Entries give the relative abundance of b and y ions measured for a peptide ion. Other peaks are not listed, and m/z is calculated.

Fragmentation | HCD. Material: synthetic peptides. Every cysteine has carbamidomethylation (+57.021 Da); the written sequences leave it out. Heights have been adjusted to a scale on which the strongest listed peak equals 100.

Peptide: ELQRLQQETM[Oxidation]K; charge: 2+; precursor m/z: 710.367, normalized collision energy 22
147.113;37% "y(1)" / 294.148;64% "y(2)" / 395.196;100% "y(3)" / 524.238;28% "y(4)" / 527.294;15% "b(4)" / 563.796;14% "b(9)++" /
589.303;28% "y(9)++" / 637.314;28% "b(10)++" / 640.378;26% "b(5)" / 645.845;70% "y(10)++" / 652.297;24% "y(5)" / 768.436;59% "b(6)" /
780.356;29% "y(6)" / 893.440;12% "y(7)" / 896.495;50% "b(7)" / 1025.537;99% "b(8)" / 1126.585;52% "b(9)" / 1273.620;36% "b(10)"

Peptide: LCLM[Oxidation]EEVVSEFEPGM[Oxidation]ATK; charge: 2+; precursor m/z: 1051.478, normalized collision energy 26
274.122;23% "b(2)" / 387.206;9% "b(3)" / 534.241;12% "b(4)" / 620.307;100% "y(6)" / 663.284;10% "b(5)" / 749.350;24% "y(7)" /
792.327;20% "b(6)" / 891.395;25% "b(7)" / 896.418;19% "y(8)" / 990.463;18% "b(8)" / 1025.461;13% "y(9)" / 1112.493;55% "y(10)" /
1211.561;42% "y(11)" / 1310.630;19% "y(12)"

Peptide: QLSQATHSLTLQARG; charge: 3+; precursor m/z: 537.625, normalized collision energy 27
242.150;8% "b(2)" / 272.664;3% "y(5)++" / 303.178;11% "y(3)" / 323.188;1% "y(6)++" / 329.182;3% "b(3)" / 431.236;34% "y(4)" /
457.241;6% "b(4)" / 491.775;19% "y(9)++" / 528.278;6% "b(5)" / 542.299;17% "y(10)++" / 544.320;27% "y(5)" / 577.817;38% "y(11)++" /
641.847;13% "y(12)++" / 645.368;46% "y(6)" / 685.363;100% "y(13)++" / 741.905;12% "y(14)++" / 758.452;14% "y(7)" / 845.484;30% "y(8)" /
982.543;4% "y(9)"

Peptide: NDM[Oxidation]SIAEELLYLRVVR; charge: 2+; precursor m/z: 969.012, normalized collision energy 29
175.119;55% "y(1)" / 230.077;12% "b(2)" / 373.256;10% "y(3)" / 377.113;9% "b(3)" / 464.145;6% "b(4)" / 516.340;11% "y(8)++" /
580.861;19% "y(9)++" / 645.382;7% "y(10)++" / 680.901;9% "y(11)++" / 737.443;10% "y(12)++" / 780.959;19% "y(13)++" / 832.422;15% "b(14)++" /
854.477;100% "y(14)++" / 906.351;8% "b(8)" / 911.990;7% "y(15)++" / 1031.672;17% "y(8)" / 1160.715;9% "y(9)" / 1360.795;8% "y(11)" /
1762.904;9% "b(15)"

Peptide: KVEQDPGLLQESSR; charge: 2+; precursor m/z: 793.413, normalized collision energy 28
175.119;2% "y(1)" / 228.171;5% "b(2)" / 262.151;2% "y(2)" / 349.183;5% "y(3)" / 357.213;6% "b(3)" / 478.226;4% "y(4)" /
485.272;3% "b(4)" / 493.767;4% "y(9)++" / 551.280;1% "y(10)++" / 600.299;41% "b(5)" / 606.284;7% "y(5)" / 615.310;1% "y(11)++" /
679.831;1% "y(12)++" / 697.352;1% "b(6)" / 719.368;9% "y(6)" / 729.365;2% "y(13)++" / 754.373;1% "b(7)" / 832.452;2% "y(7)" /
867.457;3% "b(8)" / 889.474;5% "y(8)" / 980.541;2% "b(9)" / 986.527;100% "y(9)" / 1101.553;13% "y(10)" / 1108.600;1% "b(10)" /
1229.612;9% "y(11)" / 1237.642;1% "b(11)" / 1324.674;1% "b(12)" / 1358.655;17% "y(12)" / 1457.723;7% "y(13)"

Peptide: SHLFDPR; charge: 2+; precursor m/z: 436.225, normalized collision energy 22
175.119;1% "y(1)" / 225.098;19% "b(2)" / 272.172;100% "y(2)" / 338.182;12% "b(3)" / 387.199;1% "y(3)" / 392.709;1% "y(6)++" /
485.251;2% "b(4)" / 534.267;3% "y(4)" / 600.278;60% "b(5)" / 647.351;8% "y(5)"

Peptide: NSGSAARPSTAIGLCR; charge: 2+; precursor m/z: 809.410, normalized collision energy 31
175.119;42% "y(1)" / 202.082;8% "b(2)" / 417.173;4% "b(5)" / 448.234;5% "y(3)" / 505.255;10% "y(4)" / 557.286;4% "b(12)++" /
565.809;5% "y(10)++" / 585.797;4% "b(13)++" / 601.327;5% "y(11)++" / 618.339;6% "y(5)" / 644.311;28% "b(7)" / 680.362;5% "y(13)++" /
708.872;10% "y(14)++" / 752.388;4% "y(15)++" / 877.456;5% "y(8)" / 929.444;5% "b(10)" / 974.509;100% "y(9)" / 1000.481;7% "b(11)" /
1113.565;31% "b(12)" / 1170.586;17% "b(13)" / 1283.670;15% "b(14)" / 1443.701;9% "b(15)"

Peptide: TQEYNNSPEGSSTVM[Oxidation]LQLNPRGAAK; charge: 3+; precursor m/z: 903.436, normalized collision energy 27
147.113;4% "y(1)" / 230.114;98% "b(2)" / 359.156;67% "b(3)" / 477.778;4% "y(9)++" / 522.219;17% "b(4)" / 534.320;5% "y(10)++" /
599.362;24% "y(6)" / 607.837;9% "y(11)++" / 636.262;6% "b(5)" / 713.405;24% "y(7)" / 750.305;7% "b(6)" / 751.411;7% "y(14)++" /
823.438;16% "y(16)++" / 826.489;12% "y(8)" / 837.337;12% "b(7)" / 936.486;100% "y(18)++" / 954.548;12% "y(9)" / 980.002;43% "y(19)++" /
1037.023;17% "y(20)++" / 1094.045;27% "y(21)++" / 1175.576;17% "y(22)++" / 1214.667;12% "y(11)" / 1240.098;12% "y(23)++"

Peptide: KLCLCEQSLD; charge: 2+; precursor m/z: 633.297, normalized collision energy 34
134.045;28% "y(1)" / 242.186;25% "b(2)" / 247.129;97% "y(2)" / 334.161;12% "y(3)" / 338.169;13% "b(5)++" / 402.217;53% "b(3)" /
402.691;16% "b(6)++" / 462.219;4% "y(4)" / 466.720;8% "b(7)++" / 510.236;38% "b(8)++" / 515.301;98% "b(4)" / 675.332;85% "b(5)" /
804.374;96% "b(6)" / 932.433;65% "b(7)" / 1019.465;100% "b(8)"